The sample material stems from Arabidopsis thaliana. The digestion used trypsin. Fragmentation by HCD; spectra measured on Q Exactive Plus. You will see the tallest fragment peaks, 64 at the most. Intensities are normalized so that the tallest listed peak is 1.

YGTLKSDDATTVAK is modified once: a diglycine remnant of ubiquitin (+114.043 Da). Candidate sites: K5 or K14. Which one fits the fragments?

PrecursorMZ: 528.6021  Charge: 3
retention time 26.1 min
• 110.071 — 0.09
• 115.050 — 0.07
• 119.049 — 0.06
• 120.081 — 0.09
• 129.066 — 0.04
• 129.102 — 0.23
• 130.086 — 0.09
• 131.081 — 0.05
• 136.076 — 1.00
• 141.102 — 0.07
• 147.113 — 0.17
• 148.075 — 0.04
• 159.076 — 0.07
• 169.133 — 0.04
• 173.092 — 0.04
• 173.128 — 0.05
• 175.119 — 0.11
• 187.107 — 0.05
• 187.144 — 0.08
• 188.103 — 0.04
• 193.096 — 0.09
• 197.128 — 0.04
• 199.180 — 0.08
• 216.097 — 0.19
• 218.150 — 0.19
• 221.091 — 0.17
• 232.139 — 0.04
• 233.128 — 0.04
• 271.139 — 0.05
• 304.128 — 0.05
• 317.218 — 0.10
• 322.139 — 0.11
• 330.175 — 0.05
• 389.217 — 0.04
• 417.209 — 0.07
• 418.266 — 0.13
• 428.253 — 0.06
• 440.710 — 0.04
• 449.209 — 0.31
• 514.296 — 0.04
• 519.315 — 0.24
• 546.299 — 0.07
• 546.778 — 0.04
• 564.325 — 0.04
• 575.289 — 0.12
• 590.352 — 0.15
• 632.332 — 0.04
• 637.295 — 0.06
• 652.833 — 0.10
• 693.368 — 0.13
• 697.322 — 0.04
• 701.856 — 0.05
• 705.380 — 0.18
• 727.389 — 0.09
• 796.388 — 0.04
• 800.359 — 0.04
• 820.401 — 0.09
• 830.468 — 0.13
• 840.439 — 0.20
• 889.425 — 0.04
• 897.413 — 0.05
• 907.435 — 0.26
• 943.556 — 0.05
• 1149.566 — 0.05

Placement on K5 fits y2 at 218.150, y5 at 519.315 and y9 at 907.435; placement on K14 does not. So it is K5: YGTLK(gg)SDDATTVAK.

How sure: 0.99
Peak assignments: [(136.076, "Imm-Y"), (907.435, "y9"), (519.315, "y5"), (129.102, "y1-H2O"), (218.150, "y2"), (705.380, "y7"), (221.091, "b2"), (147.113, "y1"), (590.352, "y6"), (418.266, "y4"), (575.289, "y10(2+)"), (322.139, "b3"), (317.218, "y3"), (193.096, "a2"), (820.401, "y8"), (130.086, "y1-NH3"), (417.209, "b4-H2O"), (159.076, "internal GT"), (701.856, "y13-H2O(2+)"), (304.128, "b3-H2O"), (1149.566, "y10"), (131.081, "internal GT-CO"), (330.175, "b5-H2O(2+)"), (173.092, "internal AT"), (514.296, "internal GTLK(gg)"), (889.425, "y9-H2O")]